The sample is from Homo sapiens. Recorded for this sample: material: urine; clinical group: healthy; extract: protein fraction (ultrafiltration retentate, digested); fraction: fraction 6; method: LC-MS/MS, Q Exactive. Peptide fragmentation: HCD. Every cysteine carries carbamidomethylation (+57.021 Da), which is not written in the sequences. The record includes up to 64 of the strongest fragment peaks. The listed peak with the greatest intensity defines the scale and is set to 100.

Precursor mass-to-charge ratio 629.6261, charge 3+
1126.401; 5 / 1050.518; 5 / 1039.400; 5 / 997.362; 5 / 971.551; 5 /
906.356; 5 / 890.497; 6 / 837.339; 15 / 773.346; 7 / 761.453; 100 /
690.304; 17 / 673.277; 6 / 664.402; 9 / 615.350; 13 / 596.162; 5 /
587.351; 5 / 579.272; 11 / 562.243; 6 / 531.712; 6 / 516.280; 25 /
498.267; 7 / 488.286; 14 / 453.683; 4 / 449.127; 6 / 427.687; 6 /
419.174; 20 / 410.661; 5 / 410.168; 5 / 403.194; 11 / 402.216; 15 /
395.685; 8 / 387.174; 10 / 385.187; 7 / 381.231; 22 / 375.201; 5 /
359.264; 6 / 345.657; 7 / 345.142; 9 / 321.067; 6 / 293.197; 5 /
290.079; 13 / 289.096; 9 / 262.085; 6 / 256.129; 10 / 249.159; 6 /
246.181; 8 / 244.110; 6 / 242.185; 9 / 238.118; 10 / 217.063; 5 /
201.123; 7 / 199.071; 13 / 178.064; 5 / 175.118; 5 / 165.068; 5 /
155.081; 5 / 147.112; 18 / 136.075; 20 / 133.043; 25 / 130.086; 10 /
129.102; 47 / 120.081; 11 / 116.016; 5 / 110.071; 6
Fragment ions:
147.11  y1
246.18  y2
359.26  y3
664.40  y6
761.45  y7
381.23  y7++
890.50  y8
1050.52  y9
242.19  b2
402.22  b3
562.24  b4
690.30  b5
345.66  b5++
837.34  b6
419.17  b6++
997.36  b7
1126.40  b8
129.10  y1-H2O
130.09  y1-NH3
385.19  b3-NH3
673.28  b5-NH3
773.35  b6-CH4SO
410.17  b6-H2O++
410.66  b6-NH3++
155.08  PG internal
238.12  PGT-H2O internal
256.13  PGT internal
262.09  CE-CO internal
289.10  CQ internal
290.08  CE internal
321.07  CC internal
403.19  PGTF internal
449.13  CCQ internal
516.28  PGTFL internal
596.16  CCQM(ox) internal
615.35  PGTFLV internal
120.08  imm F
133.04  imm C(cam)
ID: KLCCQM(ox)CEPGTFLVK
How sure: confident
Mods: oxidation on M6
Molecular formula: C79H131N21O24S4
Precursor error: +0.3 ppm
Matched intensity: 73%
Cleavages seen: 11 of 14
Organism: Homo sapiens
Observed mass: 1885.856 Da
Stretches of unproven order: K1-L2, G10-F12